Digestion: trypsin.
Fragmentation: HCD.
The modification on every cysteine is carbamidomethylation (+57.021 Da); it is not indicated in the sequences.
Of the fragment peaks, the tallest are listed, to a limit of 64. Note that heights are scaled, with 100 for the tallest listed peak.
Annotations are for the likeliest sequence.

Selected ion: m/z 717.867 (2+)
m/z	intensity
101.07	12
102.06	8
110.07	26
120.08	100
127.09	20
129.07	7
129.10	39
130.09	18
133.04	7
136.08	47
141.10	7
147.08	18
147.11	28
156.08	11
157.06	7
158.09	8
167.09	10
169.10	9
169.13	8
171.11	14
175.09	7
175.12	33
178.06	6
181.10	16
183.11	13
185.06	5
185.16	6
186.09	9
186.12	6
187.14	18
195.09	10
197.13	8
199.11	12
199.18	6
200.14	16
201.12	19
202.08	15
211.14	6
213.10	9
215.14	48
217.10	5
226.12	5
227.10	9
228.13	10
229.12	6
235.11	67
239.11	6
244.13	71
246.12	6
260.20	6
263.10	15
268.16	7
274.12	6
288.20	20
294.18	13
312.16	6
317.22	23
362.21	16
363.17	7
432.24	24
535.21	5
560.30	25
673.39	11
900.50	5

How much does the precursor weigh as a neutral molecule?
Mass (neutral) 1433.719 Da, computed as (m/z − 1.00728) × 2.

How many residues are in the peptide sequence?
14 amino acid residues.

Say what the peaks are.
147.11 → y1
260.20 → y2
317.22 → y3
432.24 → y4
560.30 → y6
673.39 → y7
900.50 → y9
263.10 → b2
535.21 → b5
129.10 → y1-H2O
130.09 → y1-NH3
235.11 → a2
120.08 → immonium F

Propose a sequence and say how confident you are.
1. DFSNANLIGAN[+0.9840]GLK (very high, 99%)

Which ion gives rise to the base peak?
The ion immonium F accounts for m/z 120.08: the immonium ion of phenylalanine.

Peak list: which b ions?
b2 and b5.